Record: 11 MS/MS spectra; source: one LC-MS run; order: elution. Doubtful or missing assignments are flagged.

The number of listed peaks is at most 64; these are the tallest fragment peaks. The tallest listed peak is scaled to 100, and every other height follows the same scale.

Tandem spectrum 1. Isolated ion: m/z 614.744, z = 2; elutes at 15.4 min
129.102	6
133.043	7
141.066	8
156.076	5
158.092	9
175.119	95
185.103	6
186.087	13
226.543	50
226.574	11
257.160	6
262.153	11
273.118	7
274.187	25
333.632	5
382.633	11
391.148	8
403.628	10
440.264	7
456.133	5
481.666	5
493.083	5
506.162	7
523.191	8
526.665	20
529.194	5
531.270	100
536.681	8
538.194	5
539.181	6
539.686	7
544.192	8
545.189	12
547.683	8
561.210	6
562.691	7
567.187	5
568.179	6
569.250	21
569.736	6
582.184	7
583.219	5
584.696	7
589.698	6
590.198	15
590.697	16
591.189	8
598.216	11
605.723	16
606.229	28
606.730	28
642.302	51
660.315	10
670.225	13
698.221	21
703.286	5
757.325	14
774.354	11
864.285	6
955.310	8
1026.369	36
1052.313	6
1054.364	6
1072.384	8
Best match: none found

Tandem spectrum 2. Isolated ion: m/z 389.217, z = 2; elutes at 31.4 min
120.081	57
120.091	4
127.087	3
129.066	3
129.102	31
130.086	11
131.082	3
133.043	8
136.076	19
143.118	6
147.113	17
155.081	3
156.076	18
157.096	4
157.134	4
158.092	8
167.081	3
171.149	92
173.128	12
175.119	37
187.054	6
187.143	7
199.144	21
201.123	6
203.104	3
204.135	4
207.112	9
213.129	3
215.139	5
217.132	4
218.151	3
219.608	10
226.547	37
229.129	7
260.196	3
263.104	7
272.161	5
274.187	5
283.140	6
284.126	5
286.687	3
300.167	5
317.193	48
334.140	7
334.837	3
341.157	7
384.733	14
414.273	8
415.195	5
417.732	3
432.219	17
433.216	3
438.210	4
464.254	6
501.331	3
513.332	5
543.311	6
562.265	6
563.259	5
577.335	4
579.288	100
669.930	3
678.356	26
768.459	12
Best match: VVFDAAR (prob. 90%)
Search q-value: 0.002
Taxon: Fervidobacterium changbaicum
Marked peaks: [(120.081, "imm(F)"), (158.092, "y1-NH3"), (171.149, "a2"), (175.119, "y1"), (199.144, "b2"), (229.129, "y2-NH3"), (263.104, "int(FD)"), (300.167, "y3-NH3"), (317.193, "y3"), (334.140, "int(FDA)"), (415.195, "y4-NH3"), (432.219, "y4"), (562.265, "y5-NH3"), (579.288, "y5"), (678.356, "y6")]

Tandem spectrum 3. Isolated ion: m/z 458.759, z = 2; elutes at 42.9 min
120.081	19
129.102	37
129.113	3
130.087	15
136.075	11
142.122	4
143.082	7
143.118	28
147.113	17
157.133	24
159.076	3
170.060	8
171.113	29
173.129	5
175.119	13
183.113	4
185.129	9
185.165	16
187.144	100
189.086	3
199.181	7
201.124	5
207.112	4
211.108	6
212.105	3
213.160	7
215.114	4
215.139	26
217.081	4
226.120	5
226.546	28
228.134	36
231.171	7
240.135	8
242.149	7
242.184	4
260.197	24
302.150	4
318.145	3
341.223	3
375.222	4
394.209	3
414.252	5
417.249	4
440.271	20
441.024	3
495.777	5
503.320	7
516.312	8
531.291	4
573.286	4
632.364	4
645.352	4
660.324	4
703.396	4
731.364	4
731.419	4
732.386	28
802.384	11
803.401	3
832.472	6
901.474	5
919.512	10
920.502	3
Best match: ALSEVLER (prob. 75%)
Marked peaks: [(129.113, "imm(R)"), (157.133, "a2"), (175.119, "y1"), (185.129, "b2"), (417.249, "y3"), (516.312, "y4"), (645.352, "y5"), (732.386, "y6")]
Looks chimeric with: TLVAASTVEKDIK (3+, m/z 458.93): y1 147.113, b2 215.139, y2 260.197, y3 375.222, y4 503.320, y5 632.364, y7 832.472, y8 919.512

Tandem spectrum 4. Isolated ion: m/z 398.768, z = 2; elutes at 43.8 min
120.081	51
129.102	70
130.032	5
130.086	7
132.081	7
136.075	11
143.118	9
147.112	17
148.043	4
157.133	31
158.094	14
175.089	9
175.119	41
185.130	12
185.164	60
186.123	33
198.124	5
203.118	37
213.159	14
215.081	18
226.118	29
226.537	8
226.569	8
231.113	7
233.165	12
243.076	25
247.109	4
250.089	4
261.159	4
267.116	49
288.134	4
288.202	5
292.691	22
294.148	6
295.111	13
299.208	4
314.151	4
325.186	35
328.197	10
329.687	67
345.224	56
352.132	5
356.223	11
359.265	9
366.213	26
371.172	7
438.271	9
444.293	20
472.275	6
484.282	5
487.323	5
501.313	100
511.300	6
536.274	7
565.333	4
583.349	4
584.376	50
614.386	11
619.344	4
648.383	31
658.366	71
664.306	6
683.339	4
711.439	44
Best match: unassigned
Seems to contain ions of: M(+15.99)FGVGIR (2+, m/z 398.21): y1 175.119, y2 288.202, b2 295.111, y3 345.224, b3 352.132, y4 444.293, y5 501.313, y6 648.383

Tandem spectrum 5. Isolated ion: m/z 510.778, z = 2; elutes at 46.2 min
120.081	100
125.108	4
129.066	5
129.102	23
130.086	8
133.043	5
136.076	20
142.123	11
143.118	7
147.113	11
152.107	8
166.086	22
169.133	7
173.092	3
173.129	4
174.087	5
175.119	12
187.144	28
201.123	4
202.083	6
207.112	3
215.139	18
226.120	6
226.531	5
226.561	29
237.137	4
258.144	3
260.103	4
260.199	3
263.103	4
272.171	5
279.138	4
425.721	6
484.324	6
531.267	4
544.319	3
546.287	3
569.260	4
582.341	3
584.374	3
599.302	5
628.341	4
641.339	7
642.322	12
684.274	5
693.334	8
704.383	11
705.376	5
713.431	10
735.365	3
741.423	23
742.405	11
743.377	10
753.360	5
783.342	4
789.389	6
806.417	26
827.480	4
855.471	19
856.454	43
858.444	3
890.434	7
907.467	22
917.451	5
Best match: LTIRQENF (prob. 95%)
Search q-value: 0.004
Taxon: Fervidobacterium changbaicum
Marked peaks: [(120.081, "imm(F)"), (166.086, "y1"), (187.144, "a2"), (215.139, "b2"), (263.103, "y2-NH3"), (484.324, "b4"), (693.334, "y5"), (713.431, "a6"), (741.423, "b6"), (789.389, "y6-NH3"), (806.417, "y6"), (827.480, "a7"), (855.471, "b7"), (890.434, "y7-NH3"), (907.467, "y7")]

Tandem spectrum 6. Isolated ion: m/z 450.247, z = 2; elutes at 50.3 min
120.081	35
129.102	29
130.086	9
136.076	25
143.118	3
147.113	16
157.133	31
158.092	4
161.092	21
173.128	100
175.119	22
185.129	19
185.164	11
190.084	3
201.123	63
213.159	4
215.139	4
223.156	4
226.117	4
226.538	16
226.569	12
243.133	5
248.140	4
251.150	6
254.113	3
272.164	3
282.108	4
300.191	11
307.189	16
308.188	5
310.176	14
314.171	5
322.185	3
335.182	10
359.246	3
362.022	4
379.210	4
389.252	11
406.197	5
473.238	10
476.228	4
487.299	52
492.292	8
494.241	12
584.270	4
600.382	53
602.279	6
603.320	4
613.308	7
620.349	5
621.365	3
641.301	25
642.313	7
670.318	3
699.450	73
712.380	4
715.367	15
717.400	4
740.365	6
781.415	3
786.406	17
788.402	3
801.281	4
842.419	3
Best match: LALEYYK (prob. 95%)
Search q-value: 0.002
Taxon: Fervidobacterium changbaicum
Marked peaks: [(129.102, "y1-H2O"), (130.086, "y1-NH3"), (136.076, "imm(Y)"), (147.113, "y1"), (157.133, "a2"), (185.129, "b2"), (310.176, "y2"), (473.238, "y3"), (584.270, "y4-H2O"), (602.279, "y4"), (715.367, "y5"), (786.406, "y6")]

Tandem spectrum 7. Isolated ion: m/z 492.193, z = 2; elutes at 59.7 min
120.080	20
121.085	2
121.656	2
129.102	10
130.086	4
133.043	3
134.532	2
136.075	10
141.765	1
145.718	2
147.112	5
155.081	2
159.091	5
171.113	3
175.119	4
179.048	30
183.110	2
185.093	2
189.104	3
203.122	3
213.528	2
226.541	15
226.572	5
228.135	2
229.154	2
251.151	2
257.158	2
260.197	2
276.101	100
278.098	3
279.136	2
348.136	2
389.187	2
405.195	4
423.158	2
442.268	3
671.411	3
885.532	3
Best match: no confident match

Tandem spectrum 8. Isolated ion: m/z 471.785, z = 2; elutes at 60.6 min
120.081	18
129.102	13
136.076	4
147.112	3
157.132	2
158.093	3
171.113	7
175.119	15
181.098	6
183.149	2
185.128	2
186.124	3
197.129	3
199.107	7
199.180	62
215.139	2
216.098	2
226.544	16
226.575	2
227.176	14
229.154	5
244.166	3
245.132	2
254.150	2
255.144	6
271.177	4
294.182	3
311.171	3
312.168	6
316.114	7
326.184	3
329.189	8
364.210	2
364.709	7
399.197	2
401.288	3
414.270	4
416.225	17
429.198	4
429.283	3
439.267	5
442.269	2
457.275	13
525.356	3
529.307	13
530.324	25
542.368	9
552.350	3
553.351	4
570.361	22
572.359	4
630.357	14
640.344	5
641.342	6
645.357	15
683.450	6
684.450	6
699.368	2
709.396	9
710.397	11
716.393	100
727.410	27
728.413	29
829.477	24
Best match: IIADEILR (prob. 95%)
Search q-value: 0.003
Taxon: Fervidobacterium changbaicum
Marked peaks: [(157.132, "int(IA-CO)"), (158.093, "y1-NH3"), (175.119, "y1"), (185.128, "int(IA)"), (199.180, "a2"), (227.176, "b2"), (271.177, "y2-NH3"), (316.114, "int(ADE)"), (401.288, "y3"), (429.198, "int(IADE)"), (530.324, "y4"), (645.357, "y5"), (699.368, "y6-NH3"), (716.393, "y6"), (829.477, "y7")]
Looks chimeric with: KGGTLILPTLSGPR (3+, m/z 470.62): b2 186.124, y4 416.225, b5 457.275, y5 529.307, b6 570.361, y6 630.357, y7 727.410

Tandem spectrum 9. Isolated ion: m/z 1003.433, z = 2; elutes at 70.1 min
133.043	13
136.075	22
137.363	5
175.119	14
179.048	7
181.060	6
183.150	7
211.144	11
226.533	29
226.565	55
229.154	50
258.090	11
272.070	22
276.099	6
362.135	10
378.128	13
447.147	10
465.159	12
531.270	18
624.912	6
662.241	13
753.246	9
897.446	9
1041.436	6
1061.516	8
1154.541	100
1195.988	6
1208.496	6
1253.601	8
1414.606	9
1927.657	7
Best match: not identified

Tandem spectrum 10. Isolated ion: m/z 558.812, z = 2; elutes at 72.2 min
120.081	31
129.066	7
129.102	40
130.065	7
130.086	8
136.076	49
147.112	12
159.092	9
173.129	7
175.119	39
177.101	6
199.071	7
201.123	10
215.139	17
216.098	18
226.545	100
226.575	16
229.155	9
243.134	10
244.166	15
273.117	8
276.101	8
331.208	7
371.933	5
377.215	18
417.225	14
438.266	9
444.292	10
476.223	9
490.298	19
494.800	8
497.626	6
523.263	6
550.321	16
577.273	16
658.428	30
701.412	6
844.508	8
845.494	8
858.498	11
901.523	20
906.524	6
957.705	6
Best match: TNGWTLIGVR (prob. 95%)
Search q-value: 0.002
Taxon: Fervidobacterium changbaicum
Marked peaks: [(159.092, "imm(W)"), (175.119, "y1"), (199.071, "b2-NH3"), (216.098, "b2"), (273.117, "b3"), (331.208, "y3"), (444.292, "y4"), (658.428, "y6"), (844.508, "y7"), (901.523, "y8")]

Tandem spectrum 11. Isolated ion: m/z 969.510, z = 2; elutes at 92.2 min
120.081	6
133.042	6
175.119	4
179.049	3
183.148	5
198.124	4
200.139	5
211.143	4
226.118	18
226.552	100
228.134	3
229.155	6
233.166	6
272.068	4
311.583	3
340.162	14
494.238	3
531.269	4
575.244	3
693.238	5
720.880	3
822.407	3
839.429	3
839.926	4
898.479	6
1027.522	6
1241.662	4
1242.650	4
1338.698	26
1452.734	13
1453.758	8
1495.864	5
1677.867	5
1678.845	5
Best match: FIPQNPTLENYVTVFR (prob. 90%)
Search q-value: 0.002
Taxon: Fervidobacterium changbaicum
Marked peaks: [(120.081, "imm(F)"), (175.119, "y1"), (233.166, "a2"), (340.162, "int(PQN)"), (839.429, "y14++"), (839.926, "y14++ iso1"), (898.479, "y7"), (1027.522, "y8"), (1241.662, "y10"), (1338.698, "y11"), (1452.734, "y12"), (1677.867, "y14")]

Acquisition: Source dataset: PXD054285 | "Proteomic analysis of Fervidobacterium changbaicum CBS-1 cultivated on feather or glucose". This sample is of Fervidobacterium changbaicum origin. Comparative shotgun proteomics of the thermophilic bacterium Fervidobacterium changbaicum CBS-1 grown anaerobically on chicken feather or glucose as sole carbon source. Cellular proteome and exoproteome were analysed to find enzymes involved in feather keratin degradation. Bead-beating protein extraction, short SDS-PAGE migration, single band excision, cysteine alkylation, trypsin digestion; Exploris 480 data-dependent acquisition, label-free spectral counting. The sample: strain: CBS-1; genome: CP026721. The proteins were cleaved with trypsin. The instrument used was Orbitrap Exploris 480.